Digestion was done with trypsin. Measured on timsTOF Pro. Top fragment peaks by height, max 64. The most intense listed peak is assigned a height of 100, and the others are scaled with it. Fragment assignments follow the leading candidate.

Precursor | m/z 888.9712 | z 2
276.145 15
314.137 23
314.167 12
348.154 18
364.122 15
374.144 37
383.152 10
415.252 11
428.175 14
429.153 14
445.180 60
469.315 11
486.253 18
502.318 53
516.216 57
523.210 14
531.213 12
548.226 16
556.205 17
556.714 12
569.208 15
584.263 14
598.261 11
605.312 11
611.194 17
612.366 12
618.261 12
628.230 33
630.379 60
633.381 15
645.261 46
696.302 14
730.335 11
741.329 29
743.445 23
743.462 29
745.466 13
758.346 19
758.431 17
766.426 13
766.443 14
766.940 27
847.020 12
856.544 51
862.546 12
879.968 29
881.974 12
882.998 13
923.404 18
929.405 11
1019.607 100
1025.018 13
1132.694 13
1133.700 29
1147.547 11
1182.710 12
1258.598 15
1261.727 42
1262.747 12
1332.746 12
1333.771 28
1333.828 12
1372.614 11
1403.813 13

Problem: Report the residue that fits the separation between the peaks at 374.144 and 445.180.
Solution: Observed 71.036, residue mass 71.037, matched to alanine (A).

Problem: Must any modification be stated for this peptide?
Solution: Modifications to report: none.

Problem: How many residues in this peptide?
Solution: It has 15 residues.

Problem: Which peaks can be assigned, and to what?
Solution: 502.318 y4, 630.379 y5, 743.462 y6, 856.544 y7, 1019.607 y8, 1132.694 y9, 1261.727 y10, 1332.746 y11, 1403.813 y12, 766.443 y13(2+), 374.144 b3, 445.180 b4, 516.216 b5, 645.261 b6, 758.346 b7, 612.366 y5-H2O, 628.230 b6-NH3, 741.329 b7-NH3, 1258.598 b11-NH3, 879.968 p-H2O(2+), 314.167 int AEL

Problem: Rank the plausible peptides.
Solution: MNQAAELYLIQIIEK - 99%

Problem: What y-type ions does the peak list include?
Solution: y4, y5, y6, y7, y8, y9, y10, y11, y12 and y13.

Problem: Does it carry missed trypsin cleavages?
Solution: Zero missed sites.

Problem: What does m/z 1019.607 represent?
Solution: m/z: 1019.607 | Ion: y8 | Description: the last 8 residues (YLIQIIEK), charge 1+